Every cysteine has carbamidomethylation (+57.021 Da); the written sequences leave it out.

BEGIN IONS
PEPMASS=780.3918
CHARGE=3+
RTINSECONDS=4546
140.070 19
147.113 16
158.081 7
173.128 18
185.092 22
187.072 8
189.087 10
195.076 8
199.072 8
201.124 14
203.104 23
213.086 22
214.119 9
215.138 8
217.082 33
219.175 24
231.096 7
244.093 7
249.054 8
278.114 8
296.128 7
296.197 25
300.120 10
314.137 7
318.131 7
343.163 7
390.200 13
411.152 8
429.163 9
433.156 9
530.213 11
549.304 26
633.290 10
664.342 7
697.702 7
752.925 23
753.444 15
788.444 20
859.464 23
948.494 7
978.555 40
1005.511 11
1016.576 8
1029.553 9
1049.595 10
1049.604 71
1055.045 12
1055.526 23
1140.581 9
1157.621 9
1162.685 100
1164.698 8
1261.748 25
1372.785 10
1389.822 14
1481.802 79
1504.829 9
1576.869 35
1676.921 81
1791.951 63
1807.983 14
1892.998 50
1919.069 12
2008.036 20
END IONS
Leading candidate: ETTDTDTADQVIASFK[Methyl]VLAGDK
Confidence: very likely, 85%
Modified residues: methylation on K16; Calculated mass: 2338.1540 Da; Intensity explained: 55%; Bonds covered: 14 of 21; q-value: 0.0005; Protein match: Alpha-actinin-4 (ACTN4, O43707); Position in protein: 838-859; Species: Homo sapiens; Precursor neutral mass: 2338.154 Da; Residues the ladder does not order: E1-T2, S14-L18, A19-D21
Peak assignments: 147.113 is y1 | 390.200 is y4 | 978.555 is y9 | 1049.595 is y10 | 1162.685 is y11 | 1261.748 is y12 | 1389.822 is y13 | 1504.829 is y14 | 752.925 is y14^2 | 788.444 is y15^2 | 1676.921 is y16 | 1791.951 is y17 | 1892.998 is y18 | 2008.036 is y19 | 1055.045 is y20^2 | 231.096 is b2 | 1372.785 is y13-17 | 213.086 is b2-18 | 314.137 is b3-18 | 429.163 is b4-18 | 530.213 is b5-18 | 203.104 is a2 | 187.072 is int(AD) | 189.087 is int(TD-28) | 199.072 is int(TD-18) | 217.082 is int(TD) | 244.093 is int(DQ) | 300.120 is int(TTD-18) | 318.131 is int(TTD) | 343.163 is int(DQV) | 433.156 is int(TDTD)

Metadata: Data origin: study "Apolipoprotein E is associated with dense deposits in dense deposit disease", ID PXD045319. Species: Homo sapiens. Recorded for this sample: material: laser-microdissected glomeruli (FFPE kidney biopsy); clinical group: C3 glomerulonephritis. Proteolysis: trypsin.